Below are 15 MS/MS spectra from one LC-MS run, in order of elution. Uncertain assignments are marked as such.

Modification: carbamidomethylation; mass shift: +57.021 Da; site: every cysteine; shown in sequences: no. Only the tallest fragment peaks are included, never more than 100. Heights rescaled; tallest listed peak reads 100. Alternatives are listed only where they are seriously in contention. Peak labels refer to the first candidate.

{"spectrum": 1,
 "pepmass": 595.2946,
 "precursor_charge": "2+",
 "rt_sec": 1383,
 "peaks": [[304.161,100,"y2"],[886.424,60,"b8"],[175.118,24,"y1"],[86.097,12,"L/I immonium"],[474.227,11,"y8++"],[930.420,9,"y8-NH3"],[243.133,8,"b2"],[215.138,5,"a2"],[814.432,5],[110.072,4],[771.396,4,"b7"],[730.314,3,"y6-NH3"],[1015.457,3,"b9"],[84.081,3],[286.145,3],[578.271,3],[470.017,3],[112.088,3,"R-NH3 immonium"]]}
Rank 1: IETVGRDDER
Confidence in the match: 0.90
Modifications: none; Mass error: +1.0 ppm; Matched intensity: 92%; From protein: Fe-S cluster assembly protein SufD (RAM_14385, A0A9R0NVL4)

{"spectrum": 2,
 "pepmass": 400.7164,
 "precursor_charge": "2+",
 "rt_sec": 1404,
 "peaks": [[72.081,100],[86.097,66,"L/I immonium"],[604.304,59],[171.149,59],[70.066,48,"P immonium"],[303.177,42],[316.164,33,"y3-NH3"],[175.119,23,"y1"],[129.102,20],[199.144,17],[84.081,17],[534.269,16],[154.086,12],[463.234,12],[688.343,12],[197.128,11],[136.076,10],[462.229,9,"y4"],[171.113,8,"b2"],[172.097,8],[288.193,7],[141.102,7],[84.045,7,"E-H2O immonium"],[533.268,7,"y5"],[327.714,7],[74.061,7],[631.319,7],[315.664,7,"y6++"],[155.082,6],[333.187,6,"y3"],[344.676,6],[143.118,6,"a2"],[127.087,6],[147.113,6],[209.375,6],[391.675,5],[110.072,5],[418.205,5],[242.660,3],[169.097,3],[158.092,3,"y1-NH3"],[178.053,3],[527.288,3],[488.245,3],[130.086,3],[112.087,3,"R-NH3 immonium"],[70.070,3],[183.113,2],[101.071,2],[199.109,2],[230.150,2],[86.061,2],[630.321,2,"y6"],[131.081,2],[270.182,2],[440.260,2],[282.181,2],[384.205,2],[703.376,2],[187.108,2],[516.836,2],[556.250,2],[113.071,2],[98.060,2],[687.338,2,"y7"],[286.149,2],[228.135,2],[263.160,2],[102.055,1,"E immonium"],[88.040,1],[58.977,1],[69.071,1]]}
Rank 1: IGPAEASR
Confidence in the match: 0.99
Modifications: none; Mass error: -0.7 ppm; Matched intensity: 30%; From protein: Biotin-dependent 3-methylcrotonyl-coenzyme A carboxylase alpha1 subunit (RAM_40715, A0A9R0P5G7)

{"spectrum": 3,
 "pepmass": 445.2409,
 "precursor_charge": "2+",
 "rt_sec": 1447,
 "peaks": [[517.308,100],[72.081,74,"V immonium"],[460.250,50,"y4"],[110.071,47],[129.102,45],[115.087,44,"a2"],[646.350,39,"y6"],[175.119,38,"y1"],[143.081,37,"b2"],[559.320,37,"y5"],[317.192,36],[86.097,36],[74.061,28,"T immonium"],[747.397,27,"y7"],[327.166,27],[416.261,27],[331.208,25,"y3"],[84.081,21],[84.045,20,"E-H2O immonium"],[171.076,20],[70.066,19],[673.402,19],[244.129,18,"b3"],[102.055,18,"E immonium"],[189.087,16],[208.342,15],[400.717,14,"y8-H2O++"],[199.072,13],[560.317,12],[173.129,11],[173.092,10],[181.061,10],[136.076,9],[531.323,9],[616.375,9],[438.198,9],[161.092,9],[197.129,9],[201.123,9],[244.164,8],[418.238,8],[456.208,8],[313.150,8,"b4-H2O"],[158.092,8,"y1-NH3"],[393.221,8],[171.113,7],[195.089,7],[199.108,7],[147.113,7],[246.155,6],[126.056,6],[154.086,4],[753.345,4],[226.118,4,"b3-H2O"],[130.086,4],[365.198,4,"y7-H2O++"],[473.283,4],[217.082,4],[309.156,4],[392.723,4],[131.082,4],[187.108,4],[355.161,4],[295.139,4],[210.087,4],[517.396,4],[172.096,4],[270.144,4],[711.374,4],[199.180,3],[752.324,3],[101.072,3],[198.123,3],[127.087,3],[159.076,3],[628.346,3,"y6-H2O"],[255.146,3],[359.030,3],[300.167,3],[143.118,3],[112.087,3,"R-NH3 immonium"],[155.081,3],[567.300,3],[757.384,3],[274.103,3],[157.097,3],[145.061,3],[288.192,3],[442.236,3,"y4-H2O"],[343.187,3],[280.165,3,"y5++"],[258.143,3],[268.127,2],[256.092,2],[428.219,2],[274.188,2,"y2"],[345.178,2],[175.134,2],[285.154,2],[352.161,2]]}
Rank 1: AATSVEGVR
Confidence in the match: 0.99
Modifications: none; Mass error: +0.8 ppm; Matched intensity: 40%; From protein: Long-chain-fatty-acid--CoA ligase (RAM_42335, A0A9R0UDG6)
Apparently also in the isolation window: ESGVTVAAR [z=2] - b2 at 217.082, y2 at 246.155, b3 at 274.103, y3 at 317.192, y4 at 416.261, y5 at 517.308, y6 at 616.375, y7 at 673.402

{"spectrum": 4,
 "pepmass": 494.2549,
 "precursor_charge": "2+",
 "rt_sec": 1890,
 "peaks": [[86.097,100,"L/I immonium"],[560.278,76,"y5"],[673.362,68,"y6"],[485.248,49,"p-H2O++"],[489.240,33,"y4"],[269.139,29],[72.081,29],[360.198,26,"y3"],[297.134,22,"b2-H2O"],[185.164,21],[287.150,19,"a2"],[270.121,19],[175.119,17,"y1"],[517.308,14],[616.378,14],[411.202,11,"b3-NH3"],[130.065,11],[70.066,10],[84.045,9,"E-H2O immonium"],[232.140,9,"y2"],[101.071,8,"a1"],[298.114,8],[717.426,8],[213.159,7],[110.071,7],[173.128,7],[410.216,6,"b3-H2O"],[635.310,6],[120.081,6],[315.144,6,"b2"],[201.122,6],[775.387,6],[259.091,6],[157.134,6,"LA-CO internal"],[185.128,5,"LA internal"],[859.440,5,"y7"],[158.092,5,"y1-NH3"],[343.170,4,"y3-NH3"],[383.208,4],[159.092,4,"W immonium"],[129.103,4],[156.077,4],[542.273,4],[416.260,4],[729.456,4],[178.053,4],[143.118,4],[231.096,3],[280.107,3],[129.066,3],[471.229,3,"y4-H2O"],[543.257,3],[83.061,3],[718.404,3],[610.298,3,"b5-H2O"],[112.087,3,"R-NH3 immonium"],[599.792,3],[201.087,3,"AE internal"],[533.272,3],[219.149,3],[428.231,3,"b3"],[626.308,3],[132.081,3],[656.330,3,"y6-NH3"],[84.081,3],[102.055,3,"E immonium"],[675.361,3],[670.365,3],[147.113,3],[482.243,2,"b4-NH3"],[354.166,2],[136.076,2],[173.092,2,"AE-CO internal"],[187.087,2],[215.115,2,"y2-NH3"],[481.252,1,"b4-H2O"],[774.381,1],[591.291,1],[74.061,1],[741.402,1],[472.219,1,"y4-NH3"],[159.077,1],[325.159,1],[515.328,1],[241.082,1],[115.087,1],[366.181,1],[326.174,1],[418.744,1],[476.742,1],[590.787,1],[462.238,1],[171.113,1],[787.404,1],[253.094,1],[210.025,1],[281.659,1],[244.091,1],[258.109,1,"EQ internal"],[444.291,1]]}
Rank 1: QWLAEQGR
Confidence in the match: 0.99
Modifications: none; Mass error: +1.9 ppm; Matched intensity: 62%; From protein: N5,N10-methylenetetrahydromethanopterin reductase-related protein (RAM_12710, A0A9R0NUW0)
Apparently also in the isolation window: VLADGDGHTTAGVLR [z=3] - b2 at 213.159, y4 at 444.291, y5 at 515.328, y6 at 616.378, y7 at 717.426

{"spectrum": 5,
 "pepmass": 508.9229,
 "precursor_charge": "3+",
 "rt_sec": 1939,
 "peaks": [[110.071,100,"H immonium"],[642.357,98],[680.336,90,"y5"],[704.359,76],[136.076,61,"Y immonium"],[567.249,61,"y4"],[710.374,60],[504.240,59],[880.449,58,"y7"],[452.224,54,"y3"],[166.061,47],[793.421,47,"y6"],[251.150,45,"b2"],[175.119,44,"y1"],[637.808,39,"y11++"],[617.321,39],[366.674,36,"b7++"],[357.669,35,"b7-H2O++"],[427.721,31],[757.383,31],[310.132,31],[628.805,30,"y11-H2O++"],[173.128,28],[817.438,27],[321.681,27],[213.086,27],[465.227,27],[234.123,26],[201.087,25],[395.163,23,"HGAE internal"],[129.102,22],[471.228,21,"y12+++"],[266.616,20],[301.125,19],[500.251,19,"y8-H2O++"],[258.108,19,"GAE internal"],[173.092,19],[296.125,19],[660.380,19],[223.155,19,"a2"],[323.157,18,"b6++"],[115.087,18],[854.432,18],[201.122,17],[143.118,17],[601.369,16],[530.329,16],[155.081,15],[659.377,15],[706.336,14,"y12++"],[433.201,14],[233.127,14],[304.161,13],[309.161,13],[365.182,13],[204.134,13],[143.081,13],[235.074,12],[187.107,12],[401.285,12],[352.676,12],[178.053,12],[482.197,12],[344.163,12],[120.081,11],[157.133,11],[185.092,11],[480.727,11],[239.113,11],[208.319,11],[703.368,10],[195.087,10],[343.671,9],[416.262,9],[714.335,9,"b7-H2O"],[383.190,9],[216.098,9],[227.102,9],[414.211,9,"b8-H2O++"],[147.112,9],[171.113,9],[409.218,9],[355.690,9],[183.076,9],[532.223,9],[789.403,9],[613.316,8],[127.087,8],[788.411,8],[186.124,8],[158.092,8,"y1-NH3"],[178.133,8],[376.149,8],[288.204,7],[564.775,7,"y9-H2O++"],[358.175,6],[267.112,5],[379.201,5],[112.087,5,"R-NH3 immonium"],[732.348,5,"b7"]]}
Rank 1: IHGAEHSLLDYNR
Confidence in the match: 0.99
Modifications: none; Mass error: -0.8 ppm; Matched intensity: 39%; From protein: Aspartyl/glutamyl-tRNA(Asn/Gln) amidotransferase subunit B (gatB, A0A9R0NT65)
Apparently also in the isolation window: EALSLAEER [z=2] - b2 at 201.087, y2 at 304.161, y3 at 433.201, y4 at 504.240, y5 at 617.321, y6 at 704.359, y7 at 817.438

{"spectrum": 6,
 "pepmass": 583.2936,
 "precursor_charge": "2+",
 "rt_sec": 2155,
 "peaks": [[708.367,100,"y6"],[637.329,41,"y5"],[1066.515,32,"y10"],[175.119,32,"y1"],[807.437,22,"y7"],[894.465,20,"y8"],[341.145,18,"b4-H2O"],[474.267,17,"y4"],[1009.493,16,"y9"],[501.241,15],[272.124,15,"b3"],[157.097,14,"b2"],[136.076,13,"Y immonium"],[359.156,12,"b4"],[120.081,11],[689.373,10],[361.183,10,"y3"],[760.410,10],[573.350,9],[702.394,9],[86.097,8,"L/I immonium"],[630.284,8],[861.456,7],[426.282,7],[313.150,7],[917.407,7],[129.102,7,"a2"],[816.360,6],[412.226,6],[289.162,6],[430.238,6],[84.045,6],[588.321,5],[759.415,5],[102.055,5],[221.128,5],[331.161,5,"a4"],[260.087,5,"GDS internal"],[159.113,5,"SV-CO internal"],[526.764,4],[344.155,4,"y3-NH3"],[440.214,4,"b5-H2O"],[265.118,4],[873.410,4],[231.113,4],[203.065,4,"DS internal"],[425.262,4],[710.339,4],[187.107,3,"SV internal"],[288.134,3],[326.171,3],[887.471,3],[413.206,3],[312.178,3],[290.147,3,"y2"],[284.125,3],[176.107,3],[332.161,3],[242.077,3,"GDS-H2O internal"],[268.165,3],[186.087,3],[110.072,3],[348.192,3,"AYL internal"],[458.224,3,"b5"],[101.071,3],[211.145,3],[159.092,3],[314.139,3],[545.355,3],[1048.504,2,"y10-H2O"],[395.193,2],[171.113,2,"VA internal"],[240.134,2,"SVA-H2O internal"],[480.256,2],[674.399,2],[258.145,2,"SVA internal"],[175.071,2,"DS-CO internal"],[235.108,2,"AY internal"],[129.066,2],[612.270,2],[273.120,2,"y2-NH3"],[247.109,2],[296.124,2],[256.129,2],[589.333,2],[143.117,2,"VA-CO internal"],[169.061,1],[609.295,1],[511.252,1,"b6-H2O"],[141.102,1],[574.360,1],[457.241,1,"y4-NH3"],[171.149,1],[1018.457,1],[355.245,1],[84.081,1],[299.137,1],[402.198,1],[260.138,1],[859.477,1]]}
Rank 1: VGDSVAYLADR
Confidence in the match: 0.99
Modifications: none; Mass error: -4.2 ppm; Matched intensity: 63%; From protein: Oxidoreductase (RAM_01440, A0A9R0NQI7)
Apparently also in the isolation window: FTTWEPDGGR [z=2] - y3 at 289.162, y5 at 501.241, y6 at 630.284, y7 at 816.360, y8 at 917.407, y9 at 1018.457

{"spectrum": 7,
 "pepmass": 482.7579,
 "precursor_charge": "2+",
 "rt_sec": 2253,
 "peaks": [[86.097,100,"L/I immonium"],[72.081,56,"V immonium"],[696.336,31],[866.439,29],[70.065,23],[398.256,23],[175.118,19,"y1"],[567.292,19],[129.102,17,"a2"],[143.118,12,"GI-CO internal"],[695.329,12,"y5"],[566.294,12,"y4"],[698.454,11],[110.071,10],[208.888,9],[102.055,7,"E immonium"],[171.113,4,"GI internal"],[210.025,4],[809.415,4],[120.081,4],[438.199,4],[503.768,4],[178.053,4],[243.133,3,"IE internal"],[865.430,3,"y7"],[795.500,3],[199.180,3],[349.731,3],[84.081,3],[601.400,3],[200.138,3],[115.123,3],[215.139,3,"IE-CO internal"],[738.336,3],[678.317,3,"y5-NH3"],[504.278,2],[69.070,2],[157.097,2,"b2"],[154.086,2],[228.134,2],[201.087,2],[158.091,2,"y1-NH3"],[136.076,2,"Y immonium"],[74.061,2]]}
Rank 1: VGIEYLDR
Confidence in the match: 0.98
Modifications: none; Mass error: -1.3 ppm; Matched intensity: 54%; From protein: DUF885 domain-containing protein (RAM_15115, A0A9R0NVR3)

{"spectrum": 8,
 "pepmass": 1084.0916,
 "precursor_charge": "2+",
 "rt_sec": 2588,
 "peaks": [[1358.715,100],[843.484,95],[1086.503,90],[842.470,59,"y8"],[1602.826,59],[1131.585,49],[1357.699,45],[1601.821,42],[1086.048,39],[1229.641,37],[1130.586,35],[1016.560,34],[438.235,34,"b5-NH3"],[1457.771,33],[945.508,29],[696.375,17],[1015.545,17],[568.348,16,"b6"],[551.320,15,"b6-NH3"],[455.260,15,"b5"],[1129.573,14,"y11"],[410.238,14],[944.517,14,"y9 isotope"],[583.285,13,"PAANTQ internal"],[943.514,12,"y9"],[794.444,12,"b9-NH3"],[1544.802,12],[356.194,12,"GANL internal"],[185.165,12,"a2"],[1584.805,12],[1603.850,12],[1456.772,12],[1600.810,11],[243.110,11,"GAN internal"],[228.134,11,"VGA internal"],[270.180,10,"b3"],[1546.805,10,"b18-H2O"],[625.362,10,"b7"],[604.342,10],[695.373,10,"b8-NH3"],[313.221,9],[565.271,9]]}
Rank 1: LVGANLGSVGAVDATPAANTQIK
Confidence in the match: 0.90
Modifications: none; Mass error: +1.9 ppm; Matched intensity: 26%; From protein: Secreted protein (RAM_03835, A0A9R0NRF1)

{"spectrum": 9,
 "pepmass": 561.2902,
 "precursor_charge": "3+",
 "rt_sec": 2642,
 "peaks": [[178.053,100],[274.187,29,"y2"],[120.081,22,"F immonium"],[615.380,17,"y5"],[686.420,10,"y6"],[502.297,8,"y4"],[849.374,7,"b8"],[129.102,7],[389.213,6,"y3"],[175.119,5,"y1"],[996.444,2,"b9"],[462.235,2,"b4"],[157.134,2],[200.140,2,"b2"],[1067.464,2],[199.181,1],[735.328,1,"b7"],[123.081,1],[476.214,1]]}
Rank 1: AKFDSGENFALIDVR
Confidence in the match: 0.99
Modifications: none; Mass error: +1.0 ppm; Matched intensity: 49%; From protein: Probable adenylyltransferase/sulfurtransferase MoeZ (RAM_05685, A0A9R0U6I5)

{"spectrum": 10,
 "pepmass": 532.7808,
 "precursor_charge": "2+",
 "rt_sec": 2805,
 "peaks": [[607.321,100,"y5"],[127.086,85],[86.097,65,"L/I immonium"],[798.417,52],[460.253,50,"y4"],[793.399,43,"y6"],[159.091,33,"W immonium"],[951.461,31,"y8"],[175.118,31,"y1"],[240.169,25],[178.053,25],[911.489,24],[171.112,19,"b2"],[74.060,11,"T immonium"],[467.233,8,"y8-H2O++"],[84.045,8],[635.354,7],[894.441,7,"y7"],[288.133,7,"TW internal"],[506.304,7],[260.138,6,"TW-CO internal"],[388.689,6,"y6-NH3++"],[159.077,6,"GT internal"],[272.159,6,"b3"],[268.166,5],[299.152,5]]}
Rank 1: LGTWFGIDR
Confidence in the match: 0.99
Modifications: none; Mass error: +1.8 ppm; Matched intensity: 64%; From protein: Adenosylmethionine-8-amino-7-oxononanoate transaminase (RAM_40360, A0A9R0UCZ0)

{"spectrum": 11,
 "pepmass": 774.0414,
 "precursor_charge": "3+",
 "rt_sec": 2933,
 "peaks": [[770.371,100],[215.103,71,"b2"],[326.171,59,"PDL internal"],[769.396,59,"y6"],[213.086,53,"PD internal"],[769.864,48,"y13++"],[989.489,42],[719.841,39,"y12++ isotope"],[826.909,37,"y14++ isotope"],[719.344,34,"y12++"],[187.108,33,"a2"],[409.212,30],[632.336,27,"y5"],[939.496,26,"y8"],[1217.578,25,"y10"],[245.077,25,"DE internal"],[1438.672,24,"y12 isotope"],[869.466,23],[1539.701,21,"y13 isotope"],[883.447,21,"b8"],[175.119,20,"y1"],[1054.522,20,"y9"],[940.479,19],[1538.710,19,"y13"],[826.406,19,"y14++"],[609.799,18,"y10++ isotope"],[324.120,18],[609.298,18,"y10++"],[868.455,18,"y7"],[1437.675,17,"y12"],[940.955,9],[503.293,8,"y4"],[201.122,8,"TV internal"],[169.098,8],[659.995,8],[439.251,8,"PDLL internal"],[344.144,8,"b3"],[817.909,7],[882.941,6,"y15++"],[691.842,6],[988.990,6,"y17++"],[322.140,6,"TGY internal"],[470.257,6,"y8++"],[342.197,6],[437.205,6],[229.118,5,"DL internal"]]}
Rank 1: VDEPDLLTGYYDAVHEQTVR
Confidence in the match: 0.99
Modifications: none; Mass error: +0.2 ppm; Matched intensity: 74%; From protein: DinB-like domain-containing protein (RAM_15300, A0A9R0U8E6)

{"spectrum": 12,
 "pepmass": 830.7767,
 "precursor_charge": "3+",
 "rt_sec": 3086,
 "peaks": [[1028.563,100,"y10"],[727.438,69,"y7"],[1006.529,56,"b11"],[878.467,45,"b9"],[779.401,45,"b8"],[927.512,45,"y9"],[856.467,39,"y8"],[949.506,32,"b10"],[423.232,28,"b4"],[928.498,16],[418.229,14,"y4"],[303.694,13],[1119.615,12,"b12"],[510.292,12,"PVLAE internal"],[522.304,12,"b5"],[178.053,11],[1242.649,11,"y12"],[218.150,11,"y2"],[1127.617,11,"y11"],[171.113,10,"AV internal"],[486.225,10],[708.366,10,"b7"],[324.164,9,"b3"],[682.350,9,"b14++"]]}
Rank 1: VSHVVGEAVAGLEDVTAEPVLAEAK
Confidence in the match: 0.99
Modifications: none; Mass error: +2.8 ppm; Matched intensity: 92%; From protein: Ribonucleoside-diphosphate reductase (RAM_14635, A0A9R0U8C9)

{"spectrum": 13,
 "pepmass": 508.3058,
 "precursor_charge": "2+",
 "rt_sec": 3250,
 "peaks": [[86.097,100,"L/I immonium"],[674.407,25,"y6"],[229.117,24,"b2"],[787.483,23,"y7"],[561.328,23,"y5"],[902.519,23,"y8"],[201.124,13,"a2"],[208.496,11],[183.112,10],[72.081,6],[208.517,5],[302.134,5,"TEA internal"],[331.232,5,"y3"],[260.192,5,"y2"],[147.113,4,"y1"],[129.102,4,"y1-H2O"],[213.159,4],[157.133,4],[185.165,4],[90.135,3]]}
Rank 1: LDLLTEAIK
Confidence in the match: 0.99
Modifications: none; Mass error: +0.9 ppm; Matched intensity: 84%; From protein: Inosine 5-monophosphate dehydrogenase (RAM_03950, A0A9R0NRF6)

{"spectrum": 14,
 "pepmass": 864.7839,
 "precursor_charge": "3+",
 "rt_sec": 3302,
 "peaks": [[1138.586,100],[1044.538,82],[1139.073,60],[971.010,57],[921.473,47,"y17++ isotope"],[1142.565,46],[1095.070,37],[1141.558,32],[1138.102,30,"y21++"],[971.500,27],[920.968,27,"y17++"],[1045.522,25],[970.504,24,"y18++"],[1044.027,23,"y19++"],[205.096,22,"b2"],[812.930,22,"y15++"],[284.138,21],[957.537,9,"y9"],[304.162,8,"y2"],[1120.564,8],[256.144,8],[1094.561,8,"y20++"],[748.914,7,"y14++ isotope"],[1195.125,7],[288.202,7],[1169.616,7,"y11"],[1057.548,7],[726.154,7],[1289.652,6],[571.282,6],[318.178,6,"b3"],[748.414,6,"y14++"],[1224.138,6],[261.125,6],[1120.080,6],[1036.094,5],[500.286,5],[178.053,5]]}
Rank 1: FGISTFVTDEGIRPDVLGAALEER
Confidence in the match: 0.90
Modifications: none; Mass error: +2.6 ppm; Matched intensity: 30%; From protein: N5,N10-methylenetetrahydromethanopterin reductase-related protein (RAM_12710, A0A9R0NUW0)

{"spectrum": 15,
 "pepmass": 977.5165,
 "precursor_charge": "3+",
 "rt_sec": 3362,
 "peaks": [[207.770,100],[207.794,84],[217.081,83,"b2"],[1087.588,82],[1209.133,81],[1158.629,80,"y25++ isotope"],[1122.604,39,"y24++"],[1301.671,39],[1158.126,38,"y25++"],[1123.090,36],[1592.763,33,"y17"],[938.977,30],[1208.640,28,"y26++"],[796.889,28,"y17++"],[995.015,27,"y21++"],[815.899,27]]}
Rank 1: SELNATAAALLGLLHDGPATGGQLVAGAGER
Confidence in the match: 0.60

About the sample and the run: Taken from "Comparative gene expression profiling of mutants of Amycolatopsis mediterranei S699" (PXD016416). Species of origin: Amycolatopsis mediterranei S699. Recorded for this sample: material: cells. Protease for the digest: trypsin. Measured on Q Exactive.